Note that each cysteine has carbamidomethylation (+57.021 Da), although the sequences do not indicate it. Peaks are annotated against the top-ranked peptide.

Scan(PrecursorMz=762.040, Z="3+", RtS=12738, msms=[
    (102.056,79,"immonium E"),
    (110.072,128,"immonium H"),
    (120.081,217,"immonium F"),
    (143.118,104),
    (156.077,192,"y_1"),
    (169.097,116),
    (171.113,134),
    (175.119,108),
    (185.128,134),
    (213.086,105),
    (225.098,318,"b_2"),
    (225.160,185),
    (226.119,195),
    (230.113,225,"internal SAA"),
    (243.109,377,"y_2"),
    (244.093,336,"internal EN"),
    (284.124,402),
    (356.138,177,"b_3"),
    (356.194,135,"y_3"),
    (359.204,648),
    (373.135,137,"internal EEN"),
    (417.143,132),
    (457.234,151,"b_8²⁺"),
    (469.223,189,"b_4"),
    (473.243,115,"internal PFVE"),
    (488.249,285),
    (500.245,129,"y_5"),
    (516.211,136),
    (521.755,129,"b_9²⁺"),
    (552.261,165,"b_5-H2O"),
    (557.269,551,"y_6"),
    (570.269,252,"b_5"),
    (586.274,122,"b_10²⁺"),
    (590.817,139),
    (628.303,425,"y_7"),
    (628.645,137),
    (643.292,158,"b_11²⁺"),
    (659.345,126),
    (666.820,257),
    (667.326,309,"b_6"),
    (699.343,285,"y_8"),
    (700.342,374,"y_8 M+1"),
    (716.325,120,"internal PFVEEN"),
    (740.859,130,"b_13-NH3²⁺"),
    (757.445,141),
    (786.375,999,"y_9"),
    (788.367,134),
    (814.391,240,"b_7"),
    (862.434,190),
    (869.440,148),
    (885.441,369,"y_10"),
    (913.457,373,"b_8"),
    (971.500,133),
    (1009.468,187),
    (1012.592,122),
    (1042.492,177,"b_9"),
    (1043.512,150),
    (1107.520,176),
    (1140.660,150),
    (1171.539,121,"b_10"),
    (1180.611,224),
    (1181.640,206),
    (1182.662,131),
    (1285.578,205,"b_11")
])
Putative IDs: {"SHMLTPFVEENLVSAAGGSISH selected as M+1": "90%"}
Formula: C99H155N27O33S | Theoretical neutral mass: 2282.1001 Da | Matched intensity: 61% | Backbone bonds with an ion: 19 of 21 | From protein: Electrogenic aspartate/glutamate antiporter SLC25A12, mitochondrial (SLC25A12, O75746) | Organism: Homo sapiens | Observed mass: 2283.098 Da (M+1 peak) | Stretches of unproven order: S1-H2, G18-S19

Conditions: Species of origin: Homo sapiens. Sample conditions: material: formalin-fixed paraffin-embedded tumor tissue; clinical group: diffuse large B-cell lymphoma; mixed: patient tumor and super-SILAC cell line standard; extract: tryptic peptides, strong anion exchange fractionation. The method of fragmentation was HCD.